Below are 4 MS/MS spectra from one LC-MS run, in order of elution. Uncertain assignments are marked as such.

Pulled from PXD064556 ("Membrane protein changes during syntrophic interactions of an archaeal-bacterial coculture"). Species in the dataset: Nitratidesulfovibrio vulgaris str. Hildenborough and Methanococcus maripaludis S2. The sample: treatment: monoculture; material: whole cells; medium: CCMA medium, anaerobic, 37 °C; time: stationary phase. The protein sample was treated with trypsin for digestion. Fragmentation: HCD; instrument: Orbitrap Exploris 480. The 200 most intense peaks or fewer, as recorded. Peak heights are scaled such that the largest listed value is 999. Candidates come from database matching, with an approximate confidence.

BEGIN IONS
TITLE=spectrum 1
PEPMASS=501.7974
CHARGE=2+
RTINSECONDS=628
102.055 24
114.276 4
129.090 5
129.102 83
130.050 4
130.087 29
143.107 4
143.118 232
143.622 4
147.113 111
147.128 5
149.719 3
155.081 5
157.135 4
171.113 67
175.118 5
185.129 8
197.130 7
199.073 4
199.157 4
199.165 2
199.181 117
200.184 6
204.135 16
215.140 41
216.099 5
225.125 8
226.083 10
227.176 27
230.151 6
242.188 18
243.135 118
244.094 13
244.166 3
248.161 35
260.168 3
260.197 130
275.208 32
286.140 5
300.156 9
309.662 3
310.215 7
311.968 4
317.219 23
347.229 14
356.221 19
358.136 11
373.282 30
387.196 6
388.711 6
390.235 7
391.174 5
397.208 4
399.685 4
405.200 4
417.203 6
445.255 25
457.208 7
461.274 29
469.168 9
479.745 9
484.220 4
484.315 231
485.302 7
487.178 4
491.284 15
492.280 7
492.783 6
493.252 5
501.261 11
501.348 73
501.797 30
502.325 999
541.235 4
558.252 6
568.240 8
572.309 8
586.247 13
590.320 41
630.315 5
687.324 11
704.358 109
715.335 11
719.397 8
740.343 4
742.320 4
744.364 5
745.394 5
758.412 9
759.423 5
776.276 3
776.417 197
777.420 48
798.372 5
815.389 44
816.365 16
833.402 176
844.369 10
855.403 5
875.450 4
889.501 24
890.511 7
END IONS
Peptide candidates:
1. LIGEVTDKK | good
Peak annotations: y7 776.42, a2 199.18, y1 147.11, y1-H2O 129.10, y7 13C 777.42, y2 275.21, precursor 2+ 501.80, y1-NH3 130.09, b2 227.18, y8 2+ 445.26, y8 889.50, Imm-E 102.06, y4 491.28, y7-H2O 758.41, y6 719.40, y8 13C 890.51, y3 390.24, y7 2+ 388.71, a2 13C 200.18, internal GEV 286.14
Probably co-isolated: GLENENVTK, 2+, precursor 502.26. Ions: b2 171.11, y2 248.16, b3 300.16, y3 347.23, y4 461.27, y6 704.36, y7 833.40

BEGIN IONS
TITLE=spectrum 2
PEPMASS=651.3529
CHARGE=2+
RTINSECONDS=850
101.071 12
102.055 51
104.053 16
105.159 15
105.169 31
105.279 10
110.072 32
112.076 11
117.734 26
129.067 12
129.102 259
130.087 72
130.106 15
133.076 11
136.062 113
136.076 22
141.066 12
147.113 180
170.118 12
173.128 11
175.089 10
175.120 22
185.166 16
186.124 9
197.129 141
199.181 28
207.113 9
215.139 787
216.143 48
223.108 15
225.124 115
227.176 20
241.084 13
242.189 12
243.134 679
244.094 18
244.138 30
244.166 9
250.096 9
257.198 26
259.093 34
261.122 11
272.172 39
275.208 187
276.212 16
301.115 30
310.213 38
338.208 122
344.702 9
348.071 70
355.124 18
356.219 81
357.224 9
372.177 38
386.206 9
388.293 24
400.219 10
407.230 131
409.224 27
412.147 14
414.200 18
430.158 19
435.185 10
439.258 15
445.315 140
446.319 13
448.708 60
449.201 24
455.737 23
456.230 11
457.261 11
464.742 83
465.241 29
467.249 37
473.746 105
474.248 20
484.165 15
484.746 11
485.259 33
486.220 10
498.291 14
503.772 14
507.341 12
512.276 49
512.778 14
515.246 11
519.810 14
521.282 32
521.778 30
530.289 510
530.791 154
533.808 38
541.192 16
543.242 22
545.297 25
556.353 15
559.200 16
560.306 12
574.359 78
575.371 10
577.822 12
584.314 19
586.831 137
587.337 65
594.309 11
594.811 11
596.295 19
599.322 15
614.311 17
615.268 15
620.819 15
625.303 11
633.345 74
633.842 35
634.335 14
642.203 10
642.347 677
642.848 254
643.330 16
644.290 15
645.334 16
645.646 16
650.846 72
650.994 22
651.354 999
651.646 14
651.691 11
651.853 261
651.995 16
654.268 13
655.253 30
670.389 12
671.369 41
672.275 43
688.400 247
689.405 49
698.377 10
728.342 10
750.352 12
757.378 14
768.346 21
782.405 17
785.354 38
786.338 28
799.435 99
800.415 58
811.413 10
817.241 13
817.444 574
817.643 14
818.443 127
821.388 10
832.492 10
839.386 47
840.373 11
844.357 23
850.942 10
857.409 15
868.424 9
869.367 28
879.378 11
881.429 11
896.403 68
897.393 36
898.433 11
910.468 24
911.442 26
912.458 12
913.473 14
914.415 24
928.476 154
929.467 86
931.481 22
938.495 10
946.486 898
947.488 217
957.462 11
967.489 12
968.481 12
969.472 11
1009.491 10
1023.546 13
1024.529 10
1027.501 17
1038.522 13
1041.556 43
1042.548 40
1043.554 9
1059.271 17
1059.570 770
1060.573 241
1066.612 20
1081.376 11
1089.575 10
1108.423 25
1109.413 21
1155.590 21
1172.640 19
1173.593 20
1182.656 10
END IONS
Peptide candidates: unidentified

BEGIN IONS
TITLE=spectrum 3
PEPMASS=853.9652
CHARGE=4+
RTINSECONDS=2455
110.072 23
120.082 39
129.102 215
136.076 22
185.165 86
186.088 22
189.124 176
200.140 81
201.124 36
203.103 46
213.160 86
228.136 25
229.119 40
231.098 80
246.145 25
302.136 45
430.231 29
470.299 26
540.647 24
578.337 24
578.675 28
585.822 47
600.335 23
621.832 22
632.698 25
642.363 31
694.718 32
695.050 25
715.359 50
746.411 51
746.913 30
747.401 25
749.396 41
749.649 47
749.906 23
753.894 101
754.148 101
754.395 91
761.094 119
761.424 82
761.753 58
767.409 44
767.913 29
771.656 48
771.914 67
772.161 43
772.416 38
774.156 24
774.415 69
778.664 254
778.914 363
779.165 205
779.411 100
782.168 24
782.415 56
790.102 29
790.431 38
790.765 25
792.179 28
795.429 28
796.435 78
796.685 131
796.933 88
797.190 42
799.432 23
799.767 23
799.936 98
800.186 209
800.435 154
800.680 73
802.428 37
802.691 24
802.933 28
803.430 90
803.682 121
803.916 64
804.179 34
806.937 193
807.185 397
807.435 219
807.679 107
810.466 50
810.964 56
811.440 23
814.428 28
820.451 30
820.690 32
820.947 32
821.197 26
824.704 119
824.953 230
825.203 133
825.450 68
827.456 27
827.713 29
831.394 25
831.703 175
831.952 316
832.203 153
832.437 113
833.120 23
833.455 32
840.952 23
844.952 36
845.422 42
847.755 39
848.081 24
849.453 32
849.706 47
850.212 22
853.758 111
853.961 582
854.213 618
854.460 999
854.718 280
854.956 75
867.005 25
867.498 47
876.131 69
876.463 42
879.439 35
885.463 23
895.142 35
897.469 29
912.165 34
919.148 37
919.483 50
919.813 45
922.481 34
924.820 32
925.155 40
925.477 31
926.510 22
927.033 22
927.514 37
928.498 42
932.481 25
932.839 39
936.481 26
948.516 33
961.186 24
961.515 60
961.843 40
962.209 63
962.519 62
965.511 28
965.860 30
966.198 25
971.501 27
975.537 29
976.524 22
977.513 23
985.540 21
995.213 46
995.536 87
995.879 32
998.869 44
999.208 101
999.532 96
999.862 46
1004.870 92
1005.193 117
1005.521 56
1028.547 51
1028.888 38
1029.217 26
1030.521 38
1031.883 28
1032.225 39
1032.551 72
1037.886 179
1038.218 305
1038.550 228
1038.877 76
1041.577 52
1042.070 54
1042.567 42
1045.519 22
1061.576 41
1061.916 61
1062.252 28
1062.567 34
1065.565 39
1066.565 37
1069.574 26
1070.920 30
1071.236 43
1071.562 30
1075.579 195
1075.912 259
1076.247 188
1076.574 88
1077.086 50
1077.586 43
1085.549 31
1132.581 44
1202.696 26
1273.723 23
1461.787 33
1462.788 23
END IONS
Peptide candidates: no peptide assigned

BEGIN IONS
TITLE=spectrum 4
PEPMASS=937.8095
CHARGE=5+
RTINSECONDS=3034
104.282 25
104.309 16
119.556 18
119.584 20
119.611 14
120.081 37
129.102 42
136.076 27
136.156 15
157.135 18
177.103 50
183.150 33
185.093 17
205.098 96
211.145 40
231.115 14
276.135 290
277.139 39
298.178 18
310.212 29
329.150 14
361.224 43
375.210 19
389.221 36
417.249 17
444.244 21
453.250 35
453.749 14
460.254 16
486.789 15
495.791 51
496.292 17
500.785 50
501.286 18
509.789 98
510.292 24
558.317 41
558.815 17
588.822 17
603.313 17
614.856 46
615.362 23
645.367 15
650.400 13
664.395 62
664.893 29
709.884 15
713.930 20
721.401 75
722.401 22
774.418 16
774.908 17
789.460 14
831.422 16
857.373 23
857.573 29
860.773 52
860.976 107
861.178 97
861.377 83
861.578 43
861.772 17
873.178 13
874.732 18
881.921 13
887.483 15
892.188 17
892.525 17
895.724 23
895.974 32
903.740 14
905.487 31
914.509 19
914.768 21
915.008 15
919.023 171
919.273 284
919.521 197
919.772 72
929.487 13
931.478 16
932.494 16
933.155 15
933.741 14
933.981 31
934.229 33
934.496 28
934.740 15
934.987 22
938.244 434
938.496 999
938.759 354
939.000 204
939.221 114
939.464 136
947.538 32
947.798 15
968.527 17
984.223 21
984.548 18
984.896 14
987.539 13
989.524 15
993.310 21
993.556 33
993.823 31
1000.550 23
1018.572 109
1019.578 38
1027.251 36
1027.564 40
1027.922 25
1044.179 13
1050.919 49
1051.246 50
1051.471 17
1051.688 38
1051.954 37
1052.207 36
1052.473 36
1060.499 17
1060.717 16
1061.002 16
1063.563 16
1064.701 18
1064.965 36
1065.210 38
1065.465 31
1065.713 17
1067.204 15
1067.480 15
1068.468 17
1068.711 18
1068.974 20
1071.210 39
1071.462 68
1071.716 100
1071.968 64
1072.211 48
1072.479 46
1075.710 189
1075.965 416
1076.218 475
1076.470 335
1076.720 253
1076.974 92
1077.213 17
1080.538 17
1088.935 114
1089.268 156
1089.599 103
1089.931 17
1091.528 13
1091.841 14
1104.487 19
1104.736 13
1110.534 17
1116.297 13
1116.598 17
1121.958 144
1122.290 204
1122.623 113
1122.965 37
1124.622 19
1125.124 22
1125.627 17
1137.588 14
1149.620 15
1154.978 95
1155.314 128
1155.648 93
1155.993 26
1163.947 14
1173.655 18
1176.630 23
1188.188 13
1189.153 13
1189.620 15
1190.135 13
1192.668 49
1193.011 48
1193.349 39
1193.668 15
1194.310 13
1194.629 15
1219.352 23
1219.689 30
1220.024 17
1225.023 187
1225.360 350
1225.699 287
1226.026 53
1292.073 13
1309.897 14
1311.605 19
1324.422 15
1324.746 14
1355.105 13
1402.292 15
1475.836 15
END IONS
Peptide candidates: not identified